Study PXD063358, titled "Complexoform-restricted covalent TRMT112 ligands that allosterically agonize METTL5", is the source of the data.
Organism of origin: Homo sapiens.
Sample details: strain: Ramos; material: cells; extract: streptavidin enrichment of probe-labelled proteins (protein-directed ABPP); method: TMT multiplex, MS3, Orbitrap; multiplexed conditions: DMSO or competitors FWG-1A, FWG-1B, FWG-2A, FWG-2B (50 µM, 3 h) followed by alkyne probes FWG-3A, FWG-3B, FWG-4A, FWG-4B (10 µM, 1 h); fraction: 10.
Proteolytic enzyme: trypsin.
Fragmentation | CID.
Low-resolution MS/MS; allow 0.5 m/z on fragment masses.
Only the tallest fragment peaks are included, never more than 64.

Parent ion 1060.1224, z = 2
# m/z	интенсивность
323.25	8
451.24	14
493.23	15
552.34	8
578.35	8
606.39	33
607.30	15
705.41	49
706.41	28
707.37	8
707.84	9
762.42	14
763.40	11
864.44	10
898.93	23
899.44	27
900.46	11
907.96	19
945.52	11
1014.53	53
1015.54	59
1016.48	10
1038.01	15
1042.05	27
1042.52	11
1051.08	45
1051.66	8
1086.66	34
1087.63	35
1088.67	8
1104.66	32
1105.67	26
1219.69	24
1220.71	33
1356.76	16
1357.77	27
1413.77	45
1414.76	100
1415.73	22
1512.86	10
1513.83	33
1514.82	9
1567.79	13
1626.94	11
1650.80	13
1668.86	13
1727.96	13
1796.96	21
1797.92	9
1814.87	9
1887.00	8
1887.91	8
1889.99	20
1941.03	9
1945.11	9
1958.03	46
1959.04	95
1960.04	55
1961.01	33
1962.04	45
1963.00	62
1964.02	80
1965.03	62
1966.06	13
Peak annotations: 451.24 y(1) | 552.34 y(2) | 1414.76 y(7) | 707.84 y(7)^2 | 1626.94 y(9) | 1727.96 y(10) | 864.44 y(10)^2 | 493.23 b(2) | 705.41 b(4) | 1567.79 b(9) | 1668.86 b(10) | 1650.80 b(10)-H2O | 1051.08 parent-H2O^2 | 706.41 b(4) isotope | 1415.73 y(7) isotope
Possible peptides:
1) [+304.2071]-STDPVTTK[+304.2071]ETK[+304.2071]: toss-up
2) [+304.2071]-STPDVTTK[+304.2071]ETK[+304.2071]: toss-up
These differ by one swap of neighbours.
Measured neutral mass: 2118.230 Da